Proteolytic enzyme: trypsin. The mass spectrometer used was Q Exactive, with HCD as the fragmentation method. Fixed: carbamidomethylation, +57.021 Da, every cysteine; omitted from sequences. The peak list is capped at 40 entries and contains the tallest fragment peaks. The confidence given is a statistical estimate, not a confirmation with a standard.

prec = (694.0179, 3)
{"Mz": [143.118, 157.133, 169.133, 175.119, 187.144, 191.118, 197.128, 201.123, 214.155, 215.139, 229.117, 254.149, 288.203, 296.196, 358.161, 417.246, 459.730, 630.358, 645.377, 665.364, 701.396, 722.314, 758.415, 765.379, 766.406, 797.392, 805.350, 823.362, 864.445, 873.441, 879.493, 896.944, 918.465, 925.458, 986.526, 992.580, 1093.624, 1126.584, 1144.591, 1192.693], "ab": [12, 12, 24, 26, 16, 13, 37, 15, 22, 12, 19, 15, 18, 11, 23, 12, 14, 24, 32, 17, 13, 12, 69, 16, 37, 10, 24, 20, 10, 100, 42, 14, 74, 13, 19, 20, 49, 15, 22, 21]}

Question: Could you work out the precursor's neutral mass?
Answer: 2079.032 Da, the result of (m/z minus 1.00728) times 3.

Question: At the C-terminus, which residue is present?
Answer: R, arginine.

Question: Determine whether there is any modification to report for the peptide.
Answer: Yes, the peptide bears oxidation on M3 and deamidation on N4.

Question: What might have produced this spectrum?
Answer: FAM(+15.99)N(+0.98)GALTIGTLDGANVEIR
Conf.: 0.90

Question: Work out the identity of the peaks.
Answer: {"y8": 873.44, "y7": 758.42, "y1": 175.12, "y5": 630.36, "b8-H2O": 805.35, "y11": 1144.59, "b8": 823.36, "y9": 986.53, "y2": 288.20, "y11-H2O": 1126.58, "y6": 701.40, "a2": 191.12, "y3": 417.25, "b7": 722.31}

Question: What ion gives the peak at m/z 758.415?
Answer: The ion y7 gives the peak at m/z 758.415; it corresponds to the last 7 residues (GANVEIR), charge 1+.

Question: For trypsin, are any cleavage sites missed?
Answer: No missed sites.

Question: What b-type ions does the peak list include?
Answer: b7 and b8.

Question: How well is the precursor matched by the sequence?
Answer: Theoretical m/z 694.0175; mass error +0.6 ppm.